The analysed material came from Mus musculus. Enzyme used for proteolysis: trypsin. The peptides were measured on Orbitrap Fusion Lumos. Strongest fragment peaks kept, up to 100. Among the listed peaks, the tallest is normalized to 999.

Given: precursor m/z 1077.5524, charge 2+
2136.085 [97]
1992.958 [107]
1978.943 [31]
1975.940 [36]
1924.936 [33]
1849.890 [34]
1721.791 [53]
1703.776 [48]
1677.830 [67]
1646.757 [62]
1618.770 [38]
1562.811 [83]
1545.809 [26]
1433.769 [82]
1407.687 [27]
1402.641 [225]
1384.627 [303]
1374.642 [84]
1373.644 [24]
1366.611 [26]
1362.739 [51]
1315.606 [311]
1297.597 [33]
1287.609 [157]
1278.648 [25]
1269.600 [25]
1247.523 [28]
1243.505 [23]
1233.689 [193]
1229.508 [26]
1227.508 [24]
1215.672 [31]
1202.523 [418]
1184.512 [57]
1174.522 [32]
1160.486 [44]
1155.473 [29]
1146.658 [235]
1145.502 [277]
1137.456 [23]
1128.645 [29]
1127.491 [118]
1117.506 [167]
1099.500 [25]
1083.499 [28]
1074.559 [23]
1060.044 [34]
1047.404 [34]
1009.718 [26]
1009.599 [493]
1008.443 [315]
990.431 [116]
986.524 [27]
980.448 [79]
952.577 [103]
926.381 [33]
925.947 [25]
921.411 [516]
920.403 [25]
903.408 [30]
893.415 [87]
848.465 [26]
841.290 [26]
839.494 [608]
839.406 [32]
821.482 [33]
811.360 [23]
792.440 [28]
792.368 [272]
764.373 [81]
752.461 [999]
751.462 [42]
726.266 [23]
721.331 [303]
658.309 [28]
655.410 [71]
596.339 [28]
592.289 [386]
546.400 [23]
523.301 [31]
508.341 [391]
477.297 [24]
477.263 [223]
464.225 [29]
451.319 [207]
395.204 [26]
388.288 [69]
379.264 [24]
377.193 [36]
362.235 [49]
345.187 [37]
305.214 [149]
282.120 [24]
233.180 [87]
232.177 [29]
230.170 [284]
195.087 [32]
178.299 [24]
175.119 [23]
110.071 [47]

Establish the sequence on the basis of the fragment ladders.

The precursor has m/z 1077.5524 and charge 2+, which gives a neutral mass of 2153.090 Da.

y series from the C-terminal end, starting value H2O + H+ (19.018):
y1 451.319: +432.301 = K(+304.21)
y2 508.341: +57.022 = G
y3 655.410: +147.069 = F
y4 752.461: +97.051 = P
y5 839.494: +87.033 = S
y6 952.577: +113.083 = L/I
y7 1009.599: +57.022 = G
y8 1146.658: +137.059 = H
y9 1233.689: +87.031 = S
y10 1362.739: +129.050 = E
y11 1433.769: +71.030 = A
y12 1562.811: +129.042 = E
y13 1677.830: +115.019 = D
Last y ion to whole peptide (MH+): 476.27 = perhaps D + G, after taking off the terminal +304.21 (order unknown)

With a proton (1.007) as the starting point, the b ladder from the N-terminus reads:
b1 362.235: +361.228 = G with the terminal +304.21
b2 477.263: +115.028 = D
b3 592.289: +115.026 = D
b4 721.331: +129.042 = E
b5 792.368: +71.037 = A
b6 921.411: +129.043 = E
b7 1008.443: +87.032 = S
b8 1145.502: +137.059 = H
b9 1202.523: +57.021 = G
b10 1315.606: +113.083 = L/I
b11 1402.641: +87.035 = S
b13 1646.757: +244.116 = perhaps F + P, or L/I + M (order unknown)
b14 1703.776: +57.019 = G
Spacing between the final b ion and MH+ minus water: 432.31 = K(+304.21)

Matched peptide: [+304.2071]-GDDEAESHGLSPFGK[+304.2071]. Calculated mass: 2153.089 Da. The mass differences alone cannot distinguish L from I.

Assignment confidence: firm
Matched peaks:
| m/z | ion |
|---|---|
| 451.319 | y1 |
| 508.341 | y2 |
| 655.410 | y3 |
| 752.461 | y4 |
| 839.494 | y5 |
| 952.577 | y6 |
| 1009.599 | y7 |
| 1146.658 | y8 |
| 1233.689 | y9 |
| 1362.739 | y10 |
| 1433.769 | y11 |
| 1562.811 | y12 |
| 1677.830 | y13 |
| 362.235 | b1 |
| 477.263 | b2 |
| 592.289 | b3 |
| 721.331 | b4 |
| 792.368 | b5 |
| 921.411 | b6 |
| 1008.443 | b7 |
| 1145.502 | b8 |
| 1202.523 | b9 |
| 1315.606 | b10 |
| 658.309 | b10^2 |
| 1402.641 | b11 |
| 1646.757 | b13 |
| 1703.776 | b14 |
| 821.482 | y5-H2O |
| 1128.645 | y8-H2O |
| 1215.672 | y9-H2O |
| 903.408 | b6-H2O |
| 990.431 | b7-H2O |
| 1127.491 | b8-H2O |
| 1184.512 | b9-H2O |
| 1297.597 | b10-H2O |
| 1384.627 | b11-H2O |
| 764.373 | a5 |
| 893.415 | a6 |
| 980.448 | a7 |
| 1117.506 | a8 |
| 1174.522 | a9 |
| 1287.609 | a10 |
| 1374.642 | a11 |
| 1618.770 | a13 |
| 195.087 | HG internal |
| 282.120 | SHG internal |
| 395.204 | SHGL internal |
| 110.071 | imm. H |
| 305.214 | tag ion |